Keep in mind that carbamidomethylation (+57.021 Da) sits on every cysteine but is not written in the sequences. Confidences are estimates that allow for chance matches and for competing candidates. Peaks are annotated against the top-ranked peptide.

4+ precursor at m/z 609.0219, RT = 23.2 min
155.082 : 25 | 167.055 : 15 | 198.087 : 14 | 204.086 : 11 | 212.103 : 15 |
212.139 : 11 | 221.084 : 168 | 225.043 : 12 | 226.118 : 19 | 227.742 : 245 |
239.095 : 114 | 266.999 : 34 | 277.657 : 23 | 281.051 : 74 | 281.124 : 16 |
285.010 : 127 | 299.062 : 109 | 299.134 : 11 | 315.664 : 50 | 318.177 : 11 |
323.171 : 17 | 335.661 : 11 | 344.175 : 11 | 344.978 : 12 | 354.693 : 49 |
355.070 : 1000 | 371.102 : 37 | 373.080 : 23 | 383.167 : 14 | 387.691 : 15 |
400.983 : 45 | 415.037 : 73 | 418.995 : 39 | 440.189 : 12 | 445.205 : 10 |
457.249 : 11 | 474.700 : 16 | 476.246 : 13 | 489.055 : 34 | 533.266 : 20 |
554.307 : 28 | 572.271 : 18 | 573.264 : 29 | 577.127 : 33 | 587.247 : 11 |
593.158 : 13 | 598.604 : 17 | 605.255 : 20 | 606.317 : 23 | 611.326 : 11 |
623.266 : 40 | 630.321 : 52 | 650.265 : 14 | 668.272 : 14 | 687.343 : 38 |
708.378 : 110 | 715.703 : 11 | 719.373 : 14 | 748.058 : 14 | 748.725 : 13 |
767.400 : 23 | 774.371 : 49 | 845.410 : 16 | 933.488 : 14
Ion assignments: 318.177 [y4]; 476.246 [y6 +GT]; 533.266 [y7 +G]; 630.321 [y8 +P]; 315.664 [y8++]; 687.343 [y9 +G]; 344.175 [y9++]; 774.371 [y10 +S]; 387.691 [y10++]; 845.410 [y11 +A]; 572.271 [y15++]; 623.266 [b6]; 335.661 [y9-NH3++]; 605.255 [b6-H2O]
ID: TSSFAEPGGGGGGGGGGPGGSASGPGGTGGGK
Chance of being right: 0.90
Other contenders: none found
Elemental formula: C97H149N33O41 | Precursor mass error: -0.2 ppm | Matched intensity: 11% | Bonds covered: 9 of 31 | Observed mass: 2432.058 Da | Order taken from the database: T1-E6, P7-G17, P18-S21, G27-T28, G29-K32
Apparently also in the isolation window: QTSQQPAGPPAQQRPPPQGGPPQPGPGPQR (5+, m/z 608.51): 445.205 [b4]; 457.249 [y4]; 554.307 [y5]; 573.264 [b5]; 611.326 [y6]; 708.378 [y7]; 933.488 [y9]

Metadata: Proteins were subjected to digestion with trypsin. Precursors were fragmented using HCD.